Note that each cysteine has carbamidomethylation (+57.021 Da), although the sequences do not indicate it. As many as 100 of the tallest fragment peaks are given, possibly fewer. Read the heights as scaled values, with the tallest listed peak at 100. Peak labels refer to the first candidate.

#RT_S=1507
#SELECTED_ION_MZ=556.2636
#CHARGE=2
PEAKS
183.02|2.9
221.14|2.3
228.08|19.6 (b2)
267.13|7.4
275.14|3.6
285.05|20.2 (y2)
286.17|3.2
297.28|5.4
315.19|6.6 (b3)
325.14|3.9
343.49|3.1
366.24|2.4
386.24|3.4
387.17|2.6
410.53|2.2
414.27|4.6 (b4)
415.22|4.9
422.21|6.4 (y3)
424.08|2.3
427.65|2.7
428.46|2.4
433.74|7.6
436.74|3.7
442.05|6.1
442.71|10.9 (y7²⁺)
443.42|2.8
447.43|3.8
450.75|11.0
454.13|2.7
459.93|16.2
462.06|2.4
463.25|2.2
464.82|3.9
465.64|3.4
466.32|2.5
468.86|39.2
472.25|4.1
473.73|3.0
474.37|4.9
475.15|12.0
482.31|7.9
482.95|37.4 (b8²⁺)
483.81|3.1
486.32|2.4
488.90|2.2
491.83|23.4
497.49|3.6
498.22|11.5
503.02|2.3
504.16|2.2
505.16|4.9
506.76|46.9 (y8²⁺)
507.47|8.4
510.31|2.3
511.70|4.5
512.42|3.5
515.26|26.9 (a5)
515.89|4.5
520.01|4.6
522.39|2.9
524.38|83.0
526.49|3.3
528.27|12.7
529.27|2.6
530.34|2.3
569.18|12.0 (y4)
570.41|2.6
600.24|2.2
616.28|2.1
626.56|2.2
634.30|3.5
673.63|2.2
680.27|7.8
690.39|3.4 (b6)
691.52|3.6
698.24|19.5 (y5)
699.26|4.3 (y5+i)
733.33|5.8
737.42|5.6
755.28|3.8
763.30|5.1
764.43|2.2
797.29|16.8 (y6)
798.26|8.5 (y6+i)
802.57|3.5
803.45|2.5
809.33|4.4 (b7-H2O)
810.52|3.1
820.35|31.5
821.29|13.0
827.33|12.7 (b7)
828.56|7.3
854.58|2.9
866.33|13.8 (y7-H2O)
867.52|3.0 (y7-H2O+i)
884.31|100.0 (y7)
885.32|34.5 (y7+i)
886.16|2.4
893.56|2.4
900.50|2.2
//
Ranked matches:
1. VKSVEM[Oxidation]HHE - confident
Chemical formula: C46H74N14O16S
Error: -0.1 ppm
Intensity explained: 45%
Bonds covered: 8 of 8
Residues the ladder does not order: none

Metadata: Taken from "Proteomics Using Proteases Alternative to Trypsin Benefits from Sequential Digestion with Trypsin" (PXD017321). The sample was sourced from Schizosaccharomyces pombe OY26. Run on LTQ Orbitrap Elite, fragmented with CID. Fragments were measured at unit resolution, so match them within 0.5 m/z.